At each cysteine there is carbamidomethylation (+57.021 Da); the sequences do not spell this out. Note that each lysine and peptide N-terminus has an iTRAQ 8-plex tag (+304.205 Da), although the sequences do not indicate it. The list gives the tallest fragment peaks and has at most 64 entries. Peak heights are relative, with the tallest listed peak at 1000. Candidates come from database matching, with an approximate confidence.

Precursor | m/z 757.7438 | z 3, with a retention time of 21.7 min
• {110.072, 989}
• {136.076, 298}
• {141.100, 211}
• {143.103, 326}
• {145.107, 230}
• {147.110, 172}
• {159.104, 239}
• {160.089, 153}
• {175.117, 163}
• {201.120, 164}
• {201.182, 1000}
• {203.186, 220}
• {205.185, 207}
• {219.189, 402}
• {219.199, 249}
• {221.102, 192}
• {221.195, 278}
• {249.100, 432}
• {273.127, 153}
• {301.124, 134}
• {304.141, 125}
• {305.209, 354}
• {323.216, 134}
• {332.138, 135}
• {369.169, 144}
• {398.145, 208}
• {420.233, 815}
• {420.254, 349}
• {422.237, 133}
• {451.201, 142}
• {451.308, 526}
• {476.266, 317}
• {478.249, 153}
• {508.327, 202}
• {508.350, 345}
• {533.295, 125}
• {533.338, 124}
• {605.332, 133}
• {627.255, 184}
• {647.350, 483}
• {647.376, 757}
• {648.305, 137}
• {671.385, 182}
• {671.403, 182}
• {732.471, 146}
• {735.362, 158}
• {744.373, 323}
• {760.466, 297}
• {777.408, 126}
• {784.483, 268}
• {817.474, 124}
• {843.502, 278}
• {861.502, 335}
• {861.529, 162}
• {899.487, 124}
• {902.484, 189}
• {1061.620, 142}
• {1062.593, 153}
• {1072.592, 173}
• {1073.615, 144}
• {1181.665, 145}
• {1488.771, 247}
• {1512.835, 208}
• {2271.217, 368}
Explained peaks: 671.403 y3+; 784.483 y4+; 1062.593 y6+; 420.233 b1+; 647.376 b3+; 760.466 b4+; 861.502 b5+; 1072.592 b7+; 605.332 b8++; 744.373 b10++; 843.502 b5-H2O+; 735.362 b10-H2O++; 2271.217 precursor+; 627.255 PNHYD internal; 110.072 immonium H; 136.076 immonium Y
Peptide: DLNLTPNHYDLYGK
Match probability: 99%
Chemical formula: C89[13C]14H159N25[15N]2O30 | Calculated monoisotopic mass: 2270.2157 Da | Error: -2.7 ppm | Matched intensity: 34% | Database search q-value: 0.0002 | Observed mass: 2270.210 Da | Stretches of unproven order: L2-N3, P6-N7, Y9-D10, Y12-K14

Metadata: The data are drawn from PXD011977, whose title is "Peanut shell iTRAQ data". Source species: Arachis hypogaea. Conditions of this sample: run type: fraction series; material: shell; extract: high-pH reversed-phase peptide fraction; itraq channels: mixed treatment conditions. The peptides come from proteins digested with trypsin. Measured on TripleTOF 5600.